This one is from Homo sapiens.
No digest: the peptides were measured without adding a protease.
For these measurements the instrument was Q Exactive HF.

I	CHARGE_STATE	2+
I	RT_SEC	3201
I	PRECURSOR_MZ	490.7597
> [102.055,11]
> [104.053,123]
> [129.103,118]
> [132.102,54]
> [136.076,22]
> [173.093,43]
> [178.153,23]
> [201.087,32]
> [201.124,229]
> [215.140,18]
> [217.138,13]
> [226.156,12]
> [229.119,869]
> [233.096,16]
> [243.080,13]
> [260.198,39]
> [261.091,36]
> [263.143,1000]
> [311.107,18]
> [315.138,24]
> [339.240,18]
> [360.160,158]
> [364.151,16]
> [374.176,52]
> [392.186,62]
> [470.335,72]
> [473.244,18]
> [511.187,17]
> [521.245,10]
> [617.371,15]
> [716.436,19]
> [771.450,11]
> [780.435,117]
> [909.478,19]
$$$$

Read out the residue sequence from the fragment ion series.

The precursor ion at m/z 490.7597 carries charge 2+, so its neutral mass is 979.505 Da.

Beginning at water plus a proton (19.018), read the y ions from the C-terminus:
y1 132.102: +113.084 = L/I
y2 260.198: +128.096 = K
y4 470.335: +210.137 = possibly L/I + P (order not shown)
y5 617.371: +147.036 = M(+15.99)
y6 780.435: +163.064 = Y
y7 909.478: +129.043 = E
Last y ion to MH+: 71.03 = A

b-ion ladder, read starting at the N-terminus, from a single proton (1.007):
b2 201.087: +200.080 = possibly A + E, or C + P (order not shown)
b3 364.151: +163.064 = Y
b4 511.187: +147.036 = M(+15.99)

Putting the steps together: AEYM[Oxidation]<gap 210.137>KL. This is not a full sequence. Mass does not tell L from I, so L stands for either.

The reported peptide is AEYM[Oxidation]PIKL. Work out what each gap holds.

- PI: calculated 210.137, observed 210.137
Total: 979.505 Da calculated, 979.505 Da from the precursor.

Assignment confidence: near certain, 99%
Peak assignments: imm. E at 102.055, imm. M at 104.053, y1 at 132.102, imm. Y at 136.076, a2 at 173.093, b2 at 201.087, y2 at 260.198, b3 at 364.151, y4 at 470.335, b4 at 511.187, y5 at 617.371, y6-CH4SO at 716.436, y6 at 780.435, y7 at 909.478